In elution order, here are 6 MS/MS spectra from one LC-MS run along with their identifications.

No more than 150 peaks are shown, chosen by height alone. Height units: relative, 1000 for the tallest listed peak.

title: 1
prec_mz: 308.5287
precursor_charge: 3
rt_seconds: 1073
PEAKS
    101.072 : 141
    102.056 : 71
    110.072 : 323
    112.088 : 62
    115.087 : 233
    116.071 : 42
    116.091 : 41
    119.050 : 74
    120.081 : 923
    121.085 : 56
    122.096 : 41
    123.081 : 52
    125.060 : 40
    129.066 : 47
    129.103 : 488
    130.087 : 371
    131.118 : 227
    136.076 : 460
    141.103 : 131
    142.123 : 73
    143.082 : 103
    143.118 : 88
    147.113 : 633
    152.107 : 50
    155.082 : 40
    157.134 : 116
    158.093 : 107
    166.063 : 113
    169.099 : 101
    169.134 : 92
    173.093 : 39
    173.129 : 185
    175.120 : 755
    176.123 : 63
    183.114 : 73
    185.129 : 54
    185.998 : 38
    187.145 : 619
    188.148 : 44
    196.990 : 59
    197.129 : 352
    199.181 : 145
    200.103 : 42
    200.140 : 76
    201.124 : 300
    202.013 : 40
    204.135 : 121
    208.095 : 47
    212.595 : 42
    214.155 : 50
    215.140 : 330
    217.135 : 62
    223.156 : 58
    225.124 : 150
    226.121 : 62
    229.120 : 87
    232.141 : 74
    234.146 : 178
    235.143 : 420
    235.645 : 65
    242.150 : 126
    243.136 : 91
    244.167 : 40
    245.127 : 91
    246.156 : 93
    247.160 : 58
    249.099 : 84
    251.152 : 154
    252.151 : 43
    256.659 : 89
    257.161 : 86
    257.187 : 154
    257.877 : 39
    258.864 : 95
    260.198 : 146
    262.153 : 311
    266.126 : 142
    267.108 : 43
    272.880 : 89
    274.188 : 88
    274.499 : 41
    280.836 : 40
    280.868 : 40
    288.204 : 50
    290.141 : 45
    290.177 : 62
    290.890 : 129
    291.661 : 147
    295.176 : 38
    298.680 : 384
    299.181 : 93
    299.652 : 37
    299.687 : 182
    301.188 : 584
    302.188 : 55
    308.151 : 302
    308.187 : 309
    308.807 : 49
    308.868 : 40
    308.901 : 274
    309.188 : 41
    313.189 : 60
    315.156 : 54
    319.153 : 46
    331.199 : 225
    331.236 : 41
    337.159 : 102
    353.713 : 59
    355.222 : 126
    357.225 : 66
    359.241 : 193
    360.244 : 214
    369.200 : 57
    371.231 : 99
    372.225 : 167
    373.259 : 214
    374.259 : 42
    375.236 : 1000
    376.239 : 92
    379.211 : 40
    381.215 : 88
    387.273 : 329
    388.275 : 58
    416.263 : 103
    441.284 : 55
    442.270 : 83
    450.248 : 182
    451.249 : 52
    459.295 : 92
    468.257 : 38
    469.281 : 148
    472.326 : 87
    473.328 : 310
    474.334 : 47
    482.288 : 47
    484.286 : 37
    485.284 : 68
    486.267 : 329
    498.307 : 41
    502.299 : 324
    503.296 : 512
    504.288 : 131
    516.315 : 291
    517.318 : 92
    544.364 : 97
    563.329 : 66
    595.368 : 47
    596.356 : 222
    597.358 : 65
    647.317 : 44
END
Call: TIIHQAIK (confidence 0.99)
Cleavages seen: 6 of 7
Source protein: Pseudouridylate synthase 7 homolog (PUS7, Q96PZ0)
Residues: 205-212
Peak annotations: 147.113 (y1), 260.198 (y2), 331.236 (y3), 459.295 (y4), 596.356 (y5), 298.680 (y5 2+), 355.222 (y6 2+), 215.140 (b2), 129.103 (y1-H2O), 130.087 (y1-NH3), 441.284 (y4-H2O), 442.270 (y4-NH3), 197.129 (b2-H2O), 187.145 (a2), 101.072 (immonium Q), 110.072 (immonium H), 188.148 (a2 13C), 299.181 (y5 2+ 13C), 597.358 (y5 13C)

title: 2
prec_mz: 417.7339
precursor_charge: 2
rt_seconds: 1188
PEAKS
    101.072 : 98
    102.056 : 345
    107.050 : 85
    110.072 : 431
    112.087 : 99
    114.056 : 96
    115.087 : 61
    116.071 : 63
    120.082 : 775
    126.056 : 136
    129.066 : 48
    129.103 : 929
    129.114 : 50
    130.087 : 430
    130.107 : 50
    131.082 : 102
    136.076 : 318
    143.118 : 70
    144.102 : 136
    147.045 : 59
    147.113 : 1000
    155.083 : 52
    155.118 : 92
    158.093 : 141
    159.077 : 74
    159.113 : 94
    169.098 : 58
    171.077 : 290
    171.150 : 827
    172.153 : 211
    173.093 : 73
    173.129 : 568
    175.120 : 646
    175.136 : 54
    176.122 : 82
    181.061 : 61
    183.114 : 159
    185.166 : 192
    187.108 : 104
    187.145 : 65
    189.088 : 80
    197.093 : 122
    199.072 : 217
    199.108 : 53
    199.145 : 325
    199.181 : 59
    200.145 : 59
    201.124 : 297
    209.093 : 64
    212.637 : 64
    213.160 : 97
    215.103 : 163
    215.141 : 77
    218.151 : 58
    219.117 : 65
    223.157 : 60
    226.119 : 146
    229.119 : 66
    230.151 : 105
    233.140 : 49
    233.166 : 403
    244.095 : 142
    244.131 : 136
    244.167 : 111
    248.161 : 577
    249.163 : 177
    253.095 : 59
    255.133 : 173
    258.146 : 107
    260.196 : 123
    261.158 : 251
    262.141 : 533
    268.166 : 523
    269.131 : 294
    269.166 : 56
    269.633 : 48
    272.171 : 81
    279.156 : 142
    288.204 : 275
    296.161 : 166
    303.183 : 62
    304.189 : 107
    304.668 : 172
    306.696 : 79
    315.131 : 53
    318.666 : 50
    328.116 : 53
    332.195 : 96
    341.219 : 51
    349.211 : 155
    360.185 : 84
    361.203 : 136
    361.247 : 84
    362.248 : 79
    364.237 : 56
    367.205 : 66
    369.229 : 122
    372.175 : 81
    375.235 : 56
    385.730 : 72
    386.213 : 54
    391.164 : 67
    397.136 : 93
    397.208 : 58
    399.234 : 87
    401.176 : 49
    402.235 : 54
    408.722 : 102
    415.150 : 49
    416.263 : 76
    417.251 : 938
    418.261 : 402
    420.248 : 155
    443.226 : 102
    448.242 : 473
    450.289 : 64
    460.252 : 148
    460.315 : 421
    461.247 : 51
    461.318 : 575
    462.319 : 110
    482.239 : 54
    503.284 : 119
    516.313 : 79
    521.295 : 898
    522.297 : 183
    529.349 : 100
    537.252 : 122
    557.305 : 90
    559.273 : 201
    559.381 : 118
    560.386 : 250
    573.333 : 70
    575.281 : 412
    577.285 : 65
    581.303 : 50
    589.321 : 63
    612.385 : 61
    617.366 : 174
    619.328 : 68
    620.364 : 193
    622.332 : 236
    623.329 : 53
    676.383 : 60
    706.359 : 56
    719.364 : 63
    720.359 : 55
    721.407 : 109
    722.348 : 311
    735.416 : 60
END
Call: [Acetyl]-ATVTATTK (confidence 0.99)
Cleavages seen: 7 of 7
Source protein: RuvB-like 2 (RUVBL2, Q9Y230)
Residues: 2-9
Peak annotations: 147.113 (y1), 248.161 (y2), 349.211 (y3), 420.248 (y4), 521.295 (y5), 620.364 (y6), 721.407 (y7), 361.203 (y7 2+), 114.056 (b1), 215.103 (b2), 129.103 (y1-H2O), 130.087 (y1-NH3), 230.151 (y2-H2O), 402.235 (y4-H2O), 503.284 (y5-H2O), 197.093 (b2-H2O), 296.161 (b3-H2O), 397.208 (b4-H2O), 187.108 (a2), 408.722 (precursor-H2O 2+), 130.107 (y1-H2O 13C), 249.163 (y2 13C), 522.297 (y5 13C)
Likely also present: HRNEVTVELR [z=3] - 175.120 (y1), 288.204 (y2), 417.251 (y3), 516.313 (y4), 537.252 (b4), 617.366 (y5)

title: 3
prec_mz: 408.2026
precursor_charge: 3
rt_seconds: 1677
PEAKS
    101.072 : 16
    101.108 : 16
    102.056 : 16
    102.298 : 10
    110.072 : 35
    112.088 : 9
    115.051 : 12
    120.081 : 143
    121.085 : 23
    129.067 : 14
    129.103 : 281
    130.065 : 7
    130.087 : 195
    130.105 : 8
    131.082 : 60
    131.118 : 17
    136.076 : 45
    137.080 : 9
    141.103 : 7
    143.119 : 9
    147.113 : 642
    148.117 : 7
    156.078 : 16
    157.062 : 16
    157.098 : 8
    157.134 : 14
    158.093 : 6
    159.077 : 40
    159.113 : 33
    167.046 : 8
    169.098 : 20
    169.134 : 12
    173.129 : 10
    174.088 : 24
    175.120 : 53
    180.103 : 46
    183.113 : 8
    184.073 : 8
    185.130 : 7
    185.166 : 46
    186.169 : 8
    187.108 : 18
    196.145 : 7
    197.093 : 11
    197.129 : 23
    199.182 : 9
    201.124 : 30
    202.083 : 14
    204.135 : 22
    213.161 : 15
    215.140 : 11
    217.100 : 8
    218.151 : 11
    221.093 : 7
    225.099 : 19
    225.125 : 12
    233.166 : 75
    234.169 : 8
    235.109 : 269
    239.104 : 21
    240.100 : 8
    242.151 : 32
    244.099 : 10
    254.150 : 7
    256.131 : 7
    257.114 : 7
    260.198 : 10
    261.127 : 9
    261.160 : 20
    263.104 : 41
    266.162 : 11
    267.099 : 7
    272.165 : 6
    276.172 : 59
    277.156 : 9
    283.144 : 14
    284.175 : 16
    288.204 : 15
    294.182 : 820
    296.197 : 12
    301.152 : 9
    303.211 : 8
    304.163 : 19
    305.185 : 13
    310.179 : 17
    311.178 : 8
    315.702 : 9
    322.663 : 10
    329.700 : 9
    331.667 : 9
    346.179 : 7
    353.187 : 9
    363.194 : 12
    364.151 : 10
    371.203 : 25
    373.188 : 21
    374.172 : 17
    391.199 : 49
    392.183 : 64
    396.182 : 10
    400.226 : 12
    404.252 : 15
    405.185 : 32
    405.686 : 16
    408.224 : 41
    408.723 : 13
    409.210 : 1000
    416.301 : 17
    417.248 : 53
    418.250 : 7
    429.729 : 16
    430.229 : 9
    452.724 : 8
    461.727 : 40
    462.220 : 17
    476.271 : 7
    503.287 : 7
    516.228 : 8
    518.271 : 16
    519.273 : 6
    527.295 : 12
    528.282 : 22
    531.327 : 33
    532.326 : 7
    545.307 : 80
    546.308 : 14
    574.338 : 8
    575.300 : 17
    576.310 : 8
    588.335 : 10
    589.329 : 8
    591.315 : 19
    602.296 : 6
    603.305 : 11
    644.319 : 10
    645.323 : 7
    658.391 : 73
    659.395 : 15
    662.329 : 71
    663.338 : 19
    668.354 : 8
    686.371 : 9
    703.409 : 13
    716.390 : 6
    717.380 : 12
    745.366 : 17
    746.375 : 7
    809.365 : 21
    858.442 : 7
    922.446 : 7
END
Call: NSVLM[Oxidation]SGFSHK (confidence 0.99)
Cleavages seen: 9 of 10
Source protein: AMP deaminase 2 (AMPD2, Q01433)
Residues: 746-756
Peak annotations: 147.113 (y1), 284.175 (y2), 371.203 (y3), 518.271 (y4), 575.300 (y5), 662.329 (y6), 331.667 (y6 2+), 809.365 (y7), 405.185 (y7 2+), 922.446 (y8), 461.727 (y8 2+), 202.083 (b2), 301.152 (b3), 129.103 (y1-H2O), 130.087 (y1-NH3), 266.162 (y2-H2O), 644.319 (y6-H2O), 322.663 (y6-H2O 2+), 745.366 (y7-CH4SO), 373.188 (y7-CH4SO 2+), 396.182 (y7-H2O 2+), 429.729 (y8-CH4SO 2+), 452.724 (y8-H2O 2+), 184.073 (b2-H2O), 283.144 (b3-H2O), 174.088 (a2), 101.108 (immonium K), 110.072 (immonium H), 120.081 (immonium F), 121.085 (immonium F 13C), 130.105 (y1-H2O 13C), 148.117 (y1 13C), 405.686 (y7 2+ 13C), 430.229 (y8-CH4SO 2+ 13C), 519.273 (y4 13C), 645.323 (y6-H2O 13C), 663.338 (y6 13C), 746.375 (y7-CH4SO 13C)

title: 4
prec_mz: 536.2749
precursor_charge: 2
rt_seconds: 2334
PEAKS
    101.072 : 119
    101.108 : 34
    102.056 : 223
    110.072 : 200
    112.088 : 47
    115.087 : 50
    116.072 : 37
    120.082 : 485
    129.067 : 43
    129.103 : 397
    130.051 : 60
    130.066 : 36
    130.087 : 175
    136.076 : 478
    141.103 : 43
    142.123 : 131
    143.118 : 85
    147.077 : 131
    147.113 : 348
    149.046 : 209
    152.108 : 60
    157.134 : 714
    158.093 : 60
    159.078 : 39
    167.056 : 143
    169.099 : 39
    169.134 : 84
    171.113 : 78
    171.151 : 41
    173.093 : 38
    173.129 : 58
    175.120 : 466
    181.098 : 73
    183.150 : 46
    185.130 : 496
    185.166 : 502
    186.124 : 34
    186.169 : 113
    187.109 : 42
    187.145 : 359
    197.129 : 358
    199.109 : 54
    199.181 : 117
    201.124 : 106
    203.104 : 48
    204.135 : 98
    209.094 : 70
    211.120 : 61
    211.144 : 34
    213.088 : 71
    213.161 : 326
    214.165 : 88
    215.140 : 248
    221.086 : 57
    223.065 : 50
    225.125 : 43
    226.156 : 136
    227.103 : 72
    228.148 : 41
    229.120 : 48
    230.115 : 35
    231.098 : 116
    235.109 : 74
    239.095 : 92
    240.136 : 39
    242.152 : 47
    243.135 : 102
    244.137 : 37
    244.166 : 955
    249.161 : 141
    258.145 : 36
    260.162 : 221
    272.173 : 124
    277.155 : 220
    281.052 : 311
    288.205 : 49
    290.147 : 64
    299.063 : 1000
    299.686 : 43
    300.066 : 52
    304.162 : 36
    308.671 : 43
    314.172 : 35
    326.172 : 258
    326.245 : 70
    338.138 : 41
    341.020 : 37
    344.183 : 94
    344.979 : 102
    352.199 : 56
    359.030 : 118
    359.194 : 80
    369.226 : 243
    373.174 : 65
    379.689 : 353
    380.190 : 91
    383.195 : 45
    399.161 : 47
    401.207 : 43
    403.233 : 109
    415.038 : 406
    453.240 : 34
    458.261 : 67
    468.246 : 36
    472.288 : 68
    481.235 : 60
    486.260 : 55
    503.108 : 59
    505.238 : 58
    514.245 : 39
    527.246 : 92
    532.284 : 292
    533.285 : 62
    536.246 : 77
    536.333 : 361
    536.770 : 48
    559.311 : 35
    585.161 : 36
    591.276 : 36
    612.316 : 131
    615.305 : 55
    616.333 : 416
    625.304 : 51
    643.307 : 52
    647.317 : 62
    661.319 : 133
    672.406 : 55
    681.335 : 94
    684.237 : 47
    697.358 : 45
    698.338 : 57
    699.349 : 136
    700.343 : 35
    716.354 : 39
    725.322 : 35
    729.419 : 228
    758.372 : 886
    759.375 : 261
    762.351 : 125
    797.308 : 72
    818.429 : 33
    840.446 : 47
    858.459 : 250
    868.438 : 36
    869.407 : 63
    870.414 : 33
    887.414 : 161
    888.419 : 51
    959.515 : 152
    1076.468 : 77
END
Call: ALEPEELDR (confidence 0.99)
Cleavages seen: 6 of 8
Source protein: Necdin (NDN, Q99608)
Residues: 170-178
Peak annotations: 175.120 (y1), 290.147 (y2), 403.233 (y3), 661.319 (y5), 758.372 (y6), 379.689 (y6 2+), 887.414 (y7), 185.130 (b2), 314.172 (b3), 158.093 (y1-NH3), 643.307 (y5-H2O), 869.407 (y7-H2O), 157.134 (a2), 102.056 (immonium E), 112.088 (immonium R-NH3), 380.190 (y6 2+ 13C), 759.375 (y6 13C), 870.414 (y7-H2O 13C), 888.419 (y7 13C)
Likely also present: LTELGTVDPK [z=2] - 147.113 (y1), 215.140 (b2), 244.166 (y2), 344.183 (b3), 359.194 (y3), 458.261 (y4), 559.311 (y5), 616.333 (y6), 729.419 (y7), 858.459 (y8), 959.515 (y9)

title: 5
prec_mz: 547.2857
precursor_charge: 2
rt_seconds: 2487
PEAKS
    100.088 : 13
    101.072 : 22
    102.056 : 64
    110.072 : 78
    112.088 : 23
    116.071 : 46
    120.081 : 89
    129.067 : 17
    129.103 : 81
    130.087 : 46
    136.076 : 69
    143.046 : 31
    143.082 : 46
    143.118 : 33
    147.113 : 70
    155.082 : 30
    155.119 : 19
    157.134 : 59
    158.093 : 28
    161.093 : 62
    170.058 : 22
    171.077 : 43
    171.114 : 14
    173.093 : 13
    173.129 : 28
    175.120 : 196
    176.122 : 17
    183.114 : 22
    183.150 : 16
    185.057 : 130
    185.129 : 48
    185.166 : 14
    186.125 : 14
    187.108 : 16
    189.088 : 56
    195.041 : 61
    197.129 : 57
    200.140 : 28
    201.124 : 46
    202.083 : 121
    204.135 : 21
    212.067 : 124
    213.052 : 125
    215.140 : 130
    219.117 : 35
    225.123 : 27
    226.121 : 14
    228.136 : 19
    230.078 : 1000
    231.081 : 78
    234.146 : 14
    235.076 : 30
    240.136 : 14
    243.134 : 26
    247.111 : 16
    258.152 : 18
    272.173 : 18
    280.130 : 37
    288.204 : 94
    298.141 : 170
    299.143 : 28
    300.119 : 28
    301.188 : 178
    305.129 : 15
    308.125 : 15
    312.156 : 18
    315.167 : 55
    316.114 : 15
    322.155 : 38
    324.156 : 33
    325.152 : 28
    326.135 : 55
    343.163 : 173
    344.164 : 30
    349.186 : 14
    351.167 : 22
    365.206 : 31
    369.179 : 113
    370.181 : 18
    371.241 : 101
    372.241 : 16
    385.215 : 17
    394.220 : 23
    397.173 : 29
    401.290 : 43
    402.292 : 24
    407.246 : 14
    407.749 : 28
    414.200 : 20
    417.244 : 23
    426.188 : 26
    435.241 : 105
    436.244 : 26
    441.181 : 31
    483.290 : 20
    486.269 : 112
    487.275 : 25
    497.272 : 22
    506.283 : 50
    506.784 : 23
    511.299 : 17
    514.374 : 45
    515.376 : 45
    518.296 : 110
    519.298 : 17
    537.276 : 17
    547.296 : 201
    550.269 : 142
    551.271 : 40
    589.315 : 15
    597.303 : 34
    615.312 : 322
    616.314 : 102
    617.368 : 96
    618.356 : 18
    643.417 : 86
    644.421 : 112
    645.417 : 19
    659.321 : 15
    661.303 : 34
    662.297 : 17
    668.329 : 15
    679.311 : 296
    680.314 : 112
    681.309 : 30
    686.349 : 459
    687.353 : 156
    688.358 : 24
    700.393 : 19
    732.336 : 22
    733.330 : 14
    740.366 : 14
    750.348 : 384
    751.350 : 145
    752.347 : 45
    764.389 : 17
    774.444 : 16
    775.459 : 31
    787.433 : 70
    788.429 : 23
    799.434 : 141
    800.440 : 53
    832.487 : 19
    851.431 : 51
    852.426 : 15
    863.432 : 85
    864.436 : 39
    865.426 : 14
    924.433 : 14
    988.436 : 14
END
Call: ELSM[Oxidation]VTELR (confidence 0.90)
Cleavages seen: 7 of 8
Source protein: Golgin subfamily B member 1 (GOLGB1, Q14789)
Residues: 755-763
Peak annotations: 175.120 (y1), 288.204 (y2), 417.244 (y3), 518.296 (y4), 617.368 (y5), 764.389 (y6), 851.431 (y7), 243.134 (b2), 158.093 (y1-NH3), 787.433 (y7-CH4SO), 225.123 (b2-H2O), 312.156 (b3-H2O), 659.321 (b6-H2O), 102.056 (a1), 215.140 (a2), 112.088 (immonium R-NH3), 176.122 (y1 13C), 519.298 (y4 13C), 852.426 (y7 13C)
Likely also present: DNLAEDIM[Oxidation]R [z=2] - 230.078 (b2), 322.155 (y2), 343.163 (b3), 414.200 (b4), 435.241 (y3), 550.269 (y4), 679.311 (y5), 750.348 (y6), 863.432 (y7)

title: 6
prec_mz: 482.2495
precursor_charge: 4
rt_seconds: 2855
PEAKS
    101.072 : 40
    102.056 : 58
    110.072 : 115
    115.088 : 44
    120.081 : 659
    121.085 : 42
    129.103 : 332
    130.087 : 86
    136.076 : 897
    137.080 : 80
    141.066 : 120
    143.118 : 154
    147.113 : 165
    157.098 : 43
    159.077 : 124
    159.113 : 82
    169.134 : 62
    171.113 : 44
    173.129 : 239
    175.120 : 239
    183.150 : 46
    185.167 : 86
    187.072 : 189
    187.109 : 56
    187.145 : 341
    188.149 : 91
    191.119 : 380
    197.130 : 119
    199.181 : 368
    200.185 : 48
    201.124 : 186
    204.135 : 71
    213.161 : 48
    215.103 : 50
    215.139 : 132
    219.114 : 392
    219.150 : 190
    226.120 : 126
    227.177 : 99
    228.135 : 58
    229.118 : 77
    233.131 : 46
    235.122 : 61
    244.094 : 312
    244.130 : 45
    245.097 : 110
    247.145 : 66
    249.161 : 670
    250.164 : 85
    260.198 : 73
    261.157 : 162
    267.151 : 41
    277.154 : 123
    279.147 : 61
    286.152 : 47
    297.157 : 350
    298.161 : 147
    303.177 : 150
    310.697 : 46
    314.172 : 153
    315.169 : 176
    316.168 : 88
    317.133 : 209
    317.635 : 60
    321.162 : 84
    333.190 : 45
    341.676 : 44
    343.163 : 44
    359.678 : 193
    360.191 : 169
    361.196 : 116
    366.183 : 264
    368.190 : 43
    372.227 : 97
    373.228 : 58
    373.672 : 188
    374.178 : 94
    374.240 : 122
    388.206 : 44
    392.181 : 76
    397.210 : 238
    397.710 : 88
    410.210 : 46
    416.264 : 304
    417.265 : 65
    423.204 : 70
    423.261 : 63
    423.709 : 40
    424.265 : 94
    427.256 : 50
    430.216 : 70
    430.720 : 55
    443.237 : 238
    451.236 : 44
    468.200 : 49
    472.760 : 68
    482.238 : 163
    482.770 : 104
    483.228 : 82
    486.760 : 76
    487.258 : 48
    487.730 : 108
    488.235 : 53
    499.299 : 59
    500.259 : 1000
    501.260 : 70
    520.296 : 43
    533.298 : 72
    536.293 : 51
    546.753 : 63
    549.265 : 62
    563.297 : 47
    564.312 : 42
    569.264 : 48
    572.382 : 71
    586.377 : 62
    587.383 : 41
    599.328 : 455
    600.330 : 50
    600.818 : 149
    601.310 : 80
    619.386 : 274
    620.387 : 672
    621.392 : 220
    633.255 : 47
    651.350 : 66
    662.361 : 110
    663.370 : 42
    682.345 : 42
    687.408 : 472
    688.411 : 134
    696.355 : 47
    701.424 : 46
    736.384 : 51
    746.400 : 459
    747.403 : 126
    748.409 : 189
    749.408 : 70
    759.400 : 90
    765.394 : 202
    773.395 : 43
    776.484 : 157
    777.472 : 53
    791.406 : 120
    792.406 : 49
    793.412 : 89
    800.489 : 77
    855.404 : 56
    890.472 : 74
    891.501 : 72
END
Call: LLPHM[Oxidation]HNIVEYM[Oxidation]LQR (confidence 0.99)
Cleavages seen: 9 of 14
Source protein: Transportin-1 (TNPO1, Q92973)
Residues: 258-272
Peak annotations: 175.120 (y1), 303.177 (y2), 416.264 (y3), 563.297 (y4), 855.404 (y6), 227.177 (b2), 430.216 (b7 2+), 486.760 (b8 2+), 536.293 (b9 2+), 600.818 (b10 2+), 682.345 (b11 2+), 286.152 (y2-NH3), 499.299 (y4-CH4SO), 662.361 (y5-CH4SO), 791.406 (y6-CH4SO), 890.472 (y7-CH4SO), 199.181 (a2), 101.072 (immonium Q), 102.056 (immonium E), 110.072 (immonium H), 136.076 (immonium Y), 137.080 (immonium Y 13C), 200.185 (a2 13C), 417.265 (y3 13C), 430.720 (b7 2+ 13C), 487.258 (b8 2+ 13C), 663.370 (y5-CH4SO 13C), 792.406 (y6-CH4SO 13C)

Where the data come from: In terms of species, the sample is from Homo sapiens. Sample conditions: strain: U-2 OS; material: cells. The sample was digested using trypsin. Fragmentation was carried out by HCD, with Q Exactive HF as the instrument.